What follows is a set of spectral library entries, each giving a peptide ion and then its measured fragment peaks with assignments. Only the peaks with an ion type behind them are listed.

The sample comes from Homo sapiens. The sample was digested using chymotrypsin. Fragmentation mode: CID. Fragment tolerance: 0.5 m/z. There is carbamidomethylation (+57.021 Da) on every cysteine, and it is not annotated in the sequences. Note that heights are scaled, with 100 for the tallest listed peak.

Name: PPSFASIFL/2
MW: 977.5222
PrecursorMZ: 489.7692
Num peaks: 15
279.22 57 y2
392.35 5 y3
411.28 3 b4-H2O
479.34 6 y4
480.78 40 precursor-H2O²⁺
500.28 4 b5
501.25 1 b5 M+1
550.37 3 y5
587.30 5 b6
588.39 1 b6 M+1
682.37 2 b7-H2O
700.36 69 b7
701.38 20 b7 M+1
847.41 100 b8
848.45 37 b8 M+1
Match confidence: 99%

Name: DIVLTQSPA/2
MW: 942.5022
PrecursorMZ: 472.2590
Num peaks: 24
187.12 41 y2
201.11 23 a2
229.11 32 b2
274.16 89 y3
328.19 44 b3
402.30 28 y4
403.28 6 y4 M+1
441.24 89 b4
442.26 22 b4 M+1
463.09 53 precursor-H2O²⁺
485.17 5 y5-H2O
486.28 5 y5-NH3
503.26 100 y5
504.23 10 y5 M+1
542.33 23 b5
616.39 46 y6
652.35 12 b6-H2O
670.33 78 b6
671.26 10 b6 M+1
715.46 45 y7
716.39 24 y7 M+1
740.34 8 b7-NH3
757.36 51 b7
758.43 7 b7 M+1
Match confidence: 99%